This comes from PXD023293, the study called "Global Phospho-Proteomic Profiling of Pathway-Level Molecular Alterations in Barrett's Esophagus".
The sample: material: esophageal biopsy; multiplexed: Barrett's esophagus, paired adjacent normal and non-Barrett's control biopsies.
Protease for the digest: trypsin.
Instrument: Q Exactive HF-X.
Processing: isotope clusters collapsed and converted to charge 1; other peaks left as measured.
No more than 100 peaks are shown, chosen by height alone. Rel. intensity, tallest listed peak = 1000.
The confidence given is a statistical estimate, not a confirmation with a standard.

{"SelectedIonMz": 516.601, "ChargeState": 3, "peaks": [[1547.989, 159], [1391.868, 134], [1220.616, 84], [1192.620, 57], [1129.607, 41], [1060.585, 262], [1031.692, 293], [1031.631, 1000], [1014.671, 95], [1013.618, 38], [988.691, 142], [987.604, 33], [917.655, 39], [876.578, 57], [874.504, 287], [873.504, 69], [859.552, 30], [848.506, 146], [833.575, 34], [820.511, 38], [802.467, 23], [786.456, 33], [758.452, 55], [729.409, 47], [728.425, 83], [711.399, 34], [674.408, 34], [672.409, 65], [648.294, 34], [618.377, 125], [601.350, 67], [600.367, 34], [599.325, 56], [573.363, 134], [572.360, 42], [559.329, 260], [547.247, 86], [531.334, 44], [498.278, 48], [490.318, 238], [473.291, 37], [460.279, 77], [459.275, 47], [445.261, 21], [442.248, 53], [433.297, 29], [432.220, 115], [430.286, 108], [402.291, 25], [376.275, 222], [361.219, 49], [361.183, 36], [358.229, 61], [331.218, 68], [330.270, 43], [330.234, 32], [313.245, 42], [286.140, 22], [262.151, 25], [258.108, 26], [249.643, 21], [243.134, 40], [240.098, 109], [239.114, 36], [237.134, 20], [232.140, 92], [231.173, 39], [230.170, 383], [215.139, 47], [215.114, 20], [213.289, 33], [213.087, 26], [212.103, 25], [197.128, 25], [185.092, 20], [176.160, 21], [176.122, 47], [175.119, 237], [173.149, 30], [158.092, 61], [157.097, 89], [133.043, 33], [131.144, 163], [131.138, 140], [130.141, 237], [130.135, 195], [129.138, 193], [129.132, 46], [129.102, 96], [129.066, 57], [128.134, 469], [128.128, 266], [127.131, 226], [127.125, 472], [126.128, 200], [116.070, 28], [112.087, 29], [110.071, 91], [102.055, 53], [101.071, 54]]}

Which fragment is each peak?
175.12 (y1 +R), 232.14 (y2 +G), 361.18 (y3 +E), 432.22 (y4 +A), 547.25 (y5 +D), 648.29 (y6 +T), 331.22 (b1 +[TMT6plex]-T), 430.29 (b2 +V), 559.33 (b3 +E), 672.41 (b4 +I), 786.46 (b5 +N), 158.09 (y1-NH3), 215.11 (y2-NH3), 402.29 (a2), 531.33 (a3), 102.06 (imm E), 112.09 (imm R-NH3), 230.17 (whole tag), 126.13 (reporter ion), 127.13 (reporter ion), 127.13 (reporter ion), 128.13 (reporter ion), 128.13 (reporter ion), 129.13 (reporter ion), 129.14 (reporter ion), 130.14 (reporter ion), 130.14 (reporter ion), 131.14 (reporter ion), 131.14 (reporter ion), 176.12 (y1 13C), 231.17 (whole tag 13C)

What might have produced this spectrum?
[TMT6plex]-TVEINNTDAEGR (prob. 0.99)

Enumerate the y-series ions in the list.
y1, y2, y3, y4, y5 and y6.

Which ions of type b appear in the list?
b1, b2, b3, b4 and b5.

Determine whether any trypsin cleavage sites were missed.
No missed sites.